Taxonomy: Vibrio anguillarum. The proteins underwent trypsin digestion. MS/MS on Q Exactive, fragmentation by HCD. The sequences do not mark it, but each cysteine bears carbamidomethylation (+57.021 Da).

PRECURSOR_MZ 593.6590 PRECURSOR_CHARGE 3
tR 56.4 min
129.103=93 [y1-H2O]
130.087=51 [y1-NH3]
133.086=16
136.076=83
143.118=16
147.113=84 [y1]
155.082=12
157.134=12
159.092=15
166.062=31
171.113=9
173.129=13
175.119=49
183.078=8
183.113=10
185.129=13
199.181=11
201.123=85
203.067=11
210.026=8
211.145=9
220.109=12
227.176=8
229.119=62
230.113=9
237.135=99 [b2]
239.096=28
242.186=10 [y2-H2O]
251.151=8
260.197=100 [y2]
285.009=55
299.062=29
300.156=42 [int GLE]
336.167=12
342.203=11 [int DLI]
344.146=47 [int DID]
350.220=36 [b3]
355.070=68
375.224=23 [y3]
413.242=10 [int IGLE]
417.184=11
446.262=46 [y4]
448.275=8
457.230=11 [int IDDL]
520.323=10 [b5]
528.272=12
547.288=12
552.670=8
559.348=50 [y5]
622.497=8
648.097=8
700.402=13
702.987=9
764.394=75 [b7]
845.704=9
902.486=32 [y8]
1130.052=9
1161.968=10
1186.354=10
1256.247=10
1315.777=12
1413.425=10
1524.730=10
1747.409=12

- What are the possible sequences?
  VHIGLEDIDDLIADLK
Probability: 0.99

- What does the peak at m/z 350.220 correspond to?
  It is b3 at m/z 350.220: the first 3 residues (VHI), charge 1+.

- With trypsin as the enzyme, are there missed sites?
  The peptide contains none.

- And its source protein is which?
  cysteine-S-conjugate beta-lyase (EAY07_01350, A0AAW4AQJ6), residues 369 to 384.

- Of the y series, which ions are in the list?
  y1, y2, y3, y4, y5 and y8.